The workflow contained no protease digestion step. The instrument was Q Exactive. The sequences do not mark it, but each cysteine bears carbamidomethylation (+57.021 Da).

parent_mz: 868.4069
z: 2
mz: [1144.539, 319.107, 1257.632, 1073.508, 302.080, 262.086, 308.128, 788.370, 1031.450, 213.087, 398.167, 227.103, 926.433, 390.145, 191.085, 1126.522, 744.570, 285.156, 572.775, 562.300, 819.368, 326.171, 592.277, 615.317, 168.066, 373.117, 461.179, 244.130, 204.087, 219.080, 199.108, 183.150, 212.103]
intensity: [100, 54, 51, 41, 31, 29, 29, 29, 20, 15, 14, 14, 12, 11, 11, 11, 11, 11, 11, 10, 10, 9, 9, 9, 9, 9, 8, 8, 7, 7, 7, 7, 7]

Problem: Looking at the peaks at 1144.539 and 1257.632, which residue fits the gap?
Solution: The difference is 113.093, which corresponds to leucine or isoleucine (L/I), residue mass 113.084.

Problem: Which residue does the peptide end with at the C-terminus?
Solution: That is alanine (A).

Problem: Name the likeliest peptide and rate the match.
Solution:
#1 LPDVHSGYGFAIGNM(ox)AA	99%

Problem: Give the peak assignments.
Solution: 308.128 [y3], 592.277 [y6], 326.171 [b3], 562.300 [b5], 926.433 [b9], 1073.508 [b10], 1144.539 [b11], 572.775 [b11^2+], 1257.632 [b12], 788.370 [b15^2+], 244.130 [y3-CH4SO], 183.150 [a2], 191.085 [internal-M(ox)A-CO], 213.087 [internal-PD], 219.080 [internal-M(ox)A], 262.086 [internal-NM(ox)], 285.156 [internal-IGN], 319.107 [internal-GNM(ox)], 390.145 [internal-GNM(ox)A]

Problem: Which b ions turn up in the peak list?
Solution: b3, b5, b9, b10, b11, b12 and b15.